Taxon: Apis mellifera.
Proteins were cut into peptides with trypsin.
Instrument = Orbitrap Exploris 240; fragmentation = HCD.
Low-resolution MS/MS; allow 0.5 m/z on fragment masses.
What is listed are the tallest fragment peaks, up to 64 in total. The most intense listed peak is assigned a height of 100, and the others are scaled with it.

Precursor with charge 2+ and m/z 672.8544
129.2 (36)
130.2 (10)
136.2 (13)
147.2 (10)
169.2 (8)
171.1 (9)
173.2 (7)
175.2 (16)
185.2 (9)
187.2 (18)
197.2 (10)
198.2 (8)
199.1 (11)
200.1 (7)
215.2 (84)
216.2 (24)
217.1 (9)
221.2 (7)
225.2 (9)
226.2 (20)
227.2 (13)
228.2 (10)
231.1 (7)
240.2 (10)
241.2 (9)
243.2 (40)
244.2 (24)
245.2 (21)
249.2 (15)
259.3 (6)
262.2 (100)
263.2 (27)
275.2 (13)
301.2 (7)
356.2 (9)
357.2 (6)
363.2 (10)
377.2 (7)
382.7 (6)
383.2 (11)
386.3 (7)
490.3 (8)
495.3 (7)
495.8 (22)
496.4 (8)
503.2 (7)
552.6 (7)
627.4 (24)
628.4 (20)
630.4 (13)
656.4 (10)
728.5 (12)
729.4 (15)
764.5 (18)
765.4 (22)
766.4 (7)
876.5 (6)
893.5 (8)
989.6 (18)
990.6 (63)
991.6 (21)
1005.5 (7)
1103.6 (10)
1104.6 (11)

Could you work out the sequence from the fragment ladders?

Precursor m/z 672.8544, charge 2+, neutral mass 1343.694 Da.

y ions, from the C-terminus, starting at water plus a proton (19.018):
y1 175.2: +156.2 = R
y2 262.2: +87.0 = S
y3 377.2: +115.0 = D
y4 490.3: +113.1 = L/I
y5 627.4: +137.1 = H
y6 764.5: +137.1 = H
y8 989.6: +225.1 = perhaps K/Q + P (order unknown)
Interval from the last y ion to the full peptide (MH+): 355.1 = an unassigned stretch

b ladder as read from the N-terminus, with a proton (1.007) as the base:
b2 243.2: +242.2 = perhaps E + L/I, or K/Q + N (order unknown)
b3 356.2: +113.0 = L/I

Putting the steps together: [242.2 Da]L[225.1 Da]HHLDSR. This is not a full sequence. Any L could be I.

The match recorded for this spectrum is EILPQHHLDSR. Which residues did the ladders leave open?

242.2 = EI (calculated 242.127)
225.1 = PQ (calculated 225.111)
The whole peptide comes to 1343.695 Da, against 1343.694 measured.

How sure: very high
Annotated peaks: {"175.2": "y1", "262.2": "y2", "377.2": "y3", "490.3": "y4", "627.4": "y5", "764.5": "y6", "382.7": "y6++", "989.6": "y8", "495.3": "y8++", "243.2": "b2", "356.2": "b3", "225.2": "b2-H2O", "215.2": "a2"}